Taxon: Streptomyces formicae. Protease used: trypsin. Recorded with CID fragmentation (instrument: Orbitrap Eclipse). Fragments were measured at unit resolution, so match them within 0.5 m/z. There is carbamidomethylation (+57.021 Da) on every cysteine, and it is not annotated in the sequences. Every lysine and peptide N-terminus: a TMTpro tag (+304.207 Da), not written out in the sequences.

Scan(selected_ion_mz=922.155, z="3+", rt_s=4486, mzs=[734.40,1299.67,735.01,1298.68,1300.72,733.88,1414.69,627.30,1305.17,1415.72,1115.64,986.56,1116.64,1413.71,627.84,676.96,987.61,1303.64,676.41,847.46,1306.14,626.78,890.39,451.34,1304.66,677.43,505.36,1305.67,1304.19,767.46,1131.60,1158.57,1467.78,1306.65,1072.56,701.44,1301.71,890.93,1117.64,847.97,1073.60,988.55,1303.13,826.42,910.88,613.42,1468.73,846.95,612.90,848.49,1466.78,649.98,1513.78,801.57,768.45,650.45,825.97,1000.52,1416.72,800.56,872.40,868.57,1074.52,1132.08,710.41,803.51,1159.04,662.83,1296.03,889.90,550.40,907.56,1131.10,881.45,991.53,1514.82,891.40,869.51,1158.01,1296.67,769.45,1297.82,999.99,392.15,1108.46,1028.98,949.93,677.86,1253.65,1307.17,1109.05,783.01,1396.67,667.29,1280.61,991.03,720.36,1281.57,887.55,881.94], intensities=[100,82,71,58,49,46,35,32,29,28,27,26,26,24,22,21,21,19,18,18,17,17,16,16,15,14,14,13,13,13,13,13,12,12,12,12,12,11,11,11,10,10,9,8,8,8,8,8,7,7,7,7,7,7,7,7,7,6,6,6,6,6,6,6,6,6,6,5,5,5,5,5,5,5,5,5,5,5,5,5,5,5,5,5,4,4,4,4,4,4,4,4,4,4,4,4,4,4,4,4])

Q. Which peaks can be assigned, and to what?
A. 451.34 -> y1, 550.40 -> y2, 710.41 -> y3, 767.46 -> y4, 868.57 -> y5, 1072.56 -> y7, 1298.68 -> y9, 1413.71 -> y10, 890.39 -> y13 2+, 505.36 -> b2, 701.44 -> b4, 800.56 -> b5, 986.56 -> b7, 1115.64 -> b8, 627.30 -> b9 2+, 676.41 -> b10 2+, 1466.78 -> b11, 733.88 -> b11 2+, 846.95 -> b13 2+, 907.56 -> y6-H2O, 1396.67 -> y10-NH3, 768.45 -> y4 iso1, 987.61 -> b7 iso1

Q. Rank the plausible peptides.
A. SIPVVADEHVDPEFGTGCVK
Reliability: firm, 99%

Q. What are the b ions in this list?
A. b2, b4, b5, b7, b8, b9, b10, b11 and b13.

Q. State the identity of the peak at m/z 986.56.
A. At m/z 986.56: b7, corresponding to the first 7 residues (SIPVVAD), charge 1+.

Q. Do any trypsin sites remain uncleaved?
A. Missed cleavages: none.

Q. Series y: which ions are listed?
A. y1, y2, y3, y4, y5, y7, y9, y10 and y13.